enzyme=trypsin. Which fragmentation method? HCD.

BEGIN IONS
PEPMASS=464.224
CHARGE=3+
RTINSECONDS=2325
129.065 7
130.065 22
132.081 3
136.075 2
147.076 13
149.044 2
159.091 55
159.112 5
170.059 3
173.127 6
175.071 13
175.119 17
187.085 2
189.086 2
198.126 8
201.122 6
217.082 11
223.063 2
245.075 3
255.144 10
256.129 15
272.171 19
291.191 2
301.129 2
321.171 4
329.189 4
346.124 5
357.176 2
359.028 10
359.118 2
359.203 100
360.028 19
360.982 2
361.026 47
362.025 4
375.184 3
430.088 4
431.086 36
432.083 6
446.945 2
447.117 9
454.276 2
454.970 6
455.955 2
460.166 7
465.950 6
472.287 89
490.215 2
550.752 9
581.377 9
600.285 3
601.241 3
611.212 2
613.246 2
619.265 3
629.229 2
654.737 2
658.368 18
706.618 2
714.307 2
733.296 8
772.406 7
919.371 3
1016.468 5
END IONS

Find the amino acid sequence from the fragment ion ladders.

From precursor m/z 464.224 and charge 3+, the neutral mass comes to 1389.650 Da.

y fragments, read from the C-terminus, starting with one water and one proton (19.018):
y1 175.119: +156.101 = R
y2 272.171: +97.052 = P
y3 359.203: +87.032 = S
y4 472.287: +113.084 = L/I
y5 658.368: +186.081 = W
y6 772.406: +114.038 = N
y8 1016.468: +244.062 = possibly D + E (order not shown)
End of the y ladder to MH+: 374.19 = unidentified residues

The b ions, taken from the N-terminus, build up from a proton (1.007):
b2 175.071: +174.064 = a gap consistent with S + S
b4 375.184: +200.113 = possibly L/I + S, or T + V (order not shown)
b5 490.215: +115.031 = D
b6 619.265: +129.050 = E
b7 733.296: +114.031 = N
b8 919.371: +186.075 = W

So far the sequence reads [174.064][200.113]DENWLSPR, with masses in place of the unread parts. I and L are not distinguished.

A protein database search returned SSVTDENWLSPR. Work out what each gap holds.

- SS: calculated 174.064, observed 174.064
- VT: calculated 200.116, observed 200.113
Calculated mass 1389.652 Da; observed 1389.650 Da.

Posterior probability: 99%
Fragment assignments: {"y3": 359.203, "y4": 472.287, "immonium W": 159.091, "y2": 272.171, "y5": 658.368, "y1": 175.119, "b3-H2O": 256.129, "a2": 147.076, "b2": 175.071, "int. TD": 217.082, "y2-NH3": 255.144, "y9-NH3++": 550.752, "b7": 733.296, "int. TDEN": 460.166, "y6": 772.406, "int. VT": 201.122, "int. VT-CO": 173.127, "y8": 1016.468, "int. TDE": 346.124, "y5-NH3++": 321.171, "b6-H2O": 601.241, "b4": 375.184, "int. DE": 245.075, "y10-NH3++": 600.285, "b6": 619.265, "b8": 919.371, "y4-H2O": 454.276, "int. TD-CO": 189.086, "b4-H2O": 357.176, "int. DEN": 359.118, "b5": 490.215, "int. NW": 301.129}